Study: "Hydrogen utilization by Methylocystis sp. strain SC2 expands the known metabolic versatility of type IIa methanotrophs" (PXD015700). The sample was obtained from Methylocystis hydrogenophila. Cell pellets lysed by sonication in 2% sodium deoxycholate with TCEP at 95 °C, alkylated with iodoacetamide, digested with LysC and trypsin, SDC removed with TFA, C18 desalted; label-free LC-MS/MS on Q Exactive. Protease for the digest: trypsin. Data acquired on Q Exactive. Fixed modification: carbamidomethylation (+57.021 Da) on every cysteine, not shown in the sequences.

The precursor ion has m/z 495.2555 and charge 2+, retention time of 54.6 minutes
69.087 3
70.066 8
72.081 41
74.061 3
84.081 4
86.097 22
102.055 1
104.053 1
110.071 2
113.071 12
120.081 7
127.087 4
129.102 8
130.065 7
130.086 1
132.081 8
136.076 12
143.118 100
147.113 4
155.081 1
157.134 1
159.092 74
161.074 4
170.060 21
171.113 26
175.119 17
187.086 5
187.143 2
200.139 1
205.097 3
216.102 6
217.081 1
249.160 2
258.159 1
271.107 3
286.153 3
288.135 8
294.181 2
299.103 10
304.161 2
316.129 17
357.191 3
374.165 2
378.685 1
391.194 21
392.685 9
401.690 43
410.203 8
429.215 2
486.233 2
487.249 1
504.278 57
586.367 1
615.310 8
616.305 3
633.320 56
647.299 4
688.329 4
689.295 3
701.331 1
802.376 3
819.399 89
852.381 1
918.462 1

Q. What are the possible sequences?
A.
  AVWELSER | 99%

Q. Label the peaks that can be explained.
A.
ion	m/z
immonium V	72.081
immonium L/I	86.097
immonium E	102.055
a2	143.118
immonium W	159.092
b2	171.113
y1	175.119
SE internal	217.081
y2-18	286.153
WE-28 internal	288.135
y2	304.161
WE internal	316.129
b3	357.191
y3-17	374.165
y3	391.194
y6-17^2+	401.690
y6^2+	410.203
WEL internal	429.215
b4	486.233
y4-17	487.249
y4	504.278
y5-18	615.310
y5	633.320
y6-17	802.376
y6	819.399
y7	918.462